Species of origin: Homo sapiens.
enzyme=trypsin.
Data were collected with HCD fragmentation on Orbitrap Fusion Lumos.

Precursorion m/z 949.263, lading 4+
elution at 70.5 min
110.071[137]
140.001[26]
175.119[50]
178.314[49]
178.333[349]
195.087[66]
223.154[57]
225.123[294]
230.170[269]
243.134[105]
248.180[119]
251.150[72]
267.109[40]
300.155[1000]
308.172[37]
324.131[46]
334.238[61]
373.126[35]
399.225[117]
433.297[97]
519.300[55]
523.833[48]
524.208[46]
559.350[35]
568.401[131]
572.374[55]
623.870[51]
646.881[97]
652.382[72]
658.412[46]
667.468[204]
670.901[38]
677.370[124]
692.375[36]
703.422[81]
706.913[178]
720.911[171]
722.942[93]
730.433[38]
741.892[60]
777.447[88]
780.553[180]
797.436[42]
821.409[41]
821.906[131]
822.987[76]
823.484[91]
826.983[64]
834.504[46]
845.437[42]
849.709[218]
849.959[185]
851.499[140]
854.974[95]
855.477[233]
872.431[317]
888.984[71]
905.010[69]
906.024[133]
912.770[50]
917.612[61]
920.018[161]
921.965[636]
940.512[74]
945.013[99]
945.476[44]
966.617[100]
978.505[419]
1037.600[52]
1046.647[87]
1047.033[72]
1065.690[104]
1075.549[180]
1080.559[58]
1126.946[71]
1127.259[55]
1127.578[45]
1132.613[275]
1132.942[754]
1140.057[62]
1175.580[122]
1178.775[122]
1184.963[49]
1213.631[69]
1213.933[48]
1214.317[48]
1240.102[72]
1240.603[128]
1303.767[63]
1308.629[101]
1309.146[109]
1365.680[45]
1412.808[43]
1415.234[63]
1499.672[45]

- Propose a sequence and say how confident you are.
  1. [Acetyl]-SIGVPIK[TMT6plex]VLHEAEGHIVTC[Carbamidomethyl]ETNTGEVYRGK[TMT6plex] (0.99)

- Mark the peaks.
  433.297: y2, 1037.600: y7, 519.300: y7^2, 677.370: y10^2, 741.892: y11^2, 821.906: y12^2, 872.431: y13^2, 921.965: y14^2, 978.505: y15^2, 1047.033: y16^2, 1075.549: y17^2, 1140.057: y18^2, 1175.580: y19^2, 1240.102: y20^2, 1308.629: y21^2, 1132.613: y26^3, 243.134: b2, 300.155: b3, 399.225: b4, 966.617: b7, 1065.690: b8, 1178.775: b9, 658.412: b10^2, 722.942: b11^2, 822.987: b13^2, 851.499: b14^2, 920.018: b15^2, 572.374: y3-17, 834.504: y5-17, 225.123: b2-18, 945.013: precursor-17^4, 195.087: int(GH), 223.154: int(LH-28), 251.150: int(LH), 267.109: int(HE), 308.172: int(GHI), 324.131: int(EGH), 568.401: int(PIK[TMT6plex]), 667.468: int(VPIK[TMT6plex]), 780.553: int(PIK[TMT6plex]VL), 917.612: int(PIK[TMT6plex]VLH), 110.071: H immonium, 230.170: cleaved tag, 823.484: b13^2 iso1, 1132.942: y26^3 iso1, 1240.603: y20^2 iso1

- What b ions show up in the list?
  b2, b3, b4, b7, b8, b9, b10, b11, b13, b14 and b15.

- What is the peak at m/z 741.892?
  The ion y11^2 accounts for m/z 741.892: the last 11 residues (ETNTGEVYRGK), charge 2+.